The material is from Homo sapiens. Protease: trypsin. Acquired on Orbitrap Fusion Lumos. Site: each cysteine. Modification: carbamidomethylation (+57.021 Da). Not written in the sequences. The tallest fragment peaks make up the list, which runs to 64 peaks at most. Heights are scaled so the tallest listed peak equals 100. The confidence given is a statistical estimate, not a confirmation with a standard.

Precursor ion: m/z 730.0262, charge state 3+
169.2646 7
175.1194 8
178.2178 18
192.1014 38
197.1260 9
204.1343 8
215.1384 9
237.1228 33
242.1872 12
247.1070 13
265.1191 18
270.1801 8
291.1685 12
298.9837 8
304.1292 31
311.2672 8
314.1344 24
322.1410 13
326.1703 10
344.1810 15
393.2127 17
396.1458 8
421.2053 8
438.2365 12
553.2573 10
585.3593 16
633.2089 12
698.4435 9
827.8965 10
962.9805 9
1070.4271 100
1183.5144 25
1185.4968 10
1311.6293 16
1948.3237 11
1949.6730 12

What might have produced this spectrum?
YTGVLTELKLPCEMDFSGK
How sure: 99%
Other candidates: nothing close

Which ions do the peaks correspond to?
y2 = 204.1343; y3 = 291.1685; y4 = 438.2365; y5 = 553.2573; y9 = 1070.4271; y10 = 1183.5144; y11 = 1311.6293; y14(2+) = 827.8965; b2 = 265.1191; b3 = 322.1410; b4 = 421.2053; b2-H2O = 247.1070; b3-H2O = 304.1292; a2 = 237.1228; a4 = 393.2127; int LT = 215.1384; int LK = 242.1872; int GVL = 270.1801; int LTE-H2O = 326.1703; int LTE = 344.1810